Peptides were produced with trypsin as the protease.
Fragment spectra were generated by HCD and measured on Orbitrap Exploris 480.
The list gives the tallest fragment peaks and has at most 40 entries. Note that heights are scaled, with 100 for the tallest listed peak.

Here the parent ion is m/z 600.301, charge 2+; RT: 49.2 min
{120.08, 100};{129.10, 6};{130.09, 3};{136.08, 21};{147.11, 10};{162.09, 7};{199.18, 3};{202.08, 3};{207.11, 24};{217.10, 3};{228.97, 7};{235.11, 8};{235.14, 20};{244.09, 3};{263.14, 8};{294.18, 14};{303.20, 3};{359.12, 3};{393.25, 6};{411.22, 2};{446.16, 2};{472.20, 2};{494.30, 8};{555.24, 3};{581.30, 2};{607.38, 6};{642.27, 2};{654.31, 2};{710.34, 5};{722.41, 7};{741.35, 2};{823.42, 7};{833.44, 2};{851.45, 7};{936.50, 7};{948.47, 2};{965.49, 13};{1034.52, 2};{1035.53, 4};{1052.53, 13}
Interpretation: FSNEDLTVFK 0.99
Molecular formula: C55H82N12O18; Calculated monoisotopic mass: 1198.5870 Da; Cleavages seen: 9 of 9; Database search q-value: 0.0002
Annotated peaks:
120.08  imm. F
129.10  y1-H2O+
130.09  y1-NH3+
147.11  y1+
202.08  internal SN
207.11  a2+
217.10  b2-H2O+
235.11  b2+
244.09  internal NE
294.18  y2+
359.12  internal NED
393.25  y3+
472.20  internal NEDL
494.30  y4+
607.38  y5+
722.41  y6+
833.44  y7-H2O+
851.45  y7+
948.47  y8-NH3+
965.49  y8+
1034.52  y9-H2O+
1052.53  y9+